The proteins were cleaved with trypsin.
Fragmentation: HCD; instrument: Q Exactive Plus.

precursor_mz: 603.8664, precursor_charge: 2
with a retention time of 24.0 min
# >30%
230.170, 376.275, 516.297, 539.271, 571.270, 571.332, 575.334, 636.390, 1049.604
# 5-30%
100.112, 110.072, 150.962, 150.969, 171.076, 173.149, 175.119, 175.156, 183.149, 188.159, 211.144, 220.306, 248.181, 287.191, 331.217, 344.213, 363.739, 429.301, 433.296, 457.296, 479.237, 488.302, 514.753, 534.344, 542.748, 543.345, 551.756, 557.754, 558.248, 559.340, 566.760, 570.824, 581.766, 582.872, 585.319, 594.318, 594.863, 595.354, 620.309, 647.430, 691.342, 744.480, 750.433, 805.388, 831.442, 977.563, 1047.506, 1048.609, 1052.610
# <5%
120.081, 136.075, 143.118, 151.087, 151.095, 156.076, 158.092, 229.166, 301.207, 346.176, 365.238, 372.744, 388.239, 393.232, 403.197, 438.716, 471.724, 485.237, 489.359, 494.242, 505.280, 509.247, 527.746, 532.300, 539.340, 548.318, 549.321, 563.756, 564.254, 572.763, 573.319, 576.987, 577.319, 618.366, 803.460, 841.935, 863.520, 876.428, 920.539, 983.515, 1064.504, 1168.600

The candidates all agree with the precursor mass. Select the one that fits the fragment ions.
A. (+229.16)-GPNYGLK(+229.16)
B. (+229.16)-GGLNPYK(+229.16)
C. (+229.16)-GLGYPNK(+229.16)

Candidate B. Matched b and y ion counts: 5 for A, 9 for B and 6 for C.

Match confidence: 99%
Annotation: 136.075 [immonium Y] | 230.170 [tag ion] | 287.191 [b1] | 344.213 [b2] | 376.275 [y1] | 429.301 [a3] | 457.296 [b3] | 539.340 [y2] | 594.863 [precursor-H2O++] | 595.354 [precursor-NH3++] | 636.390 [y3] | 750.433 [y4] | 863.520 [y5] | 920.539 [y6]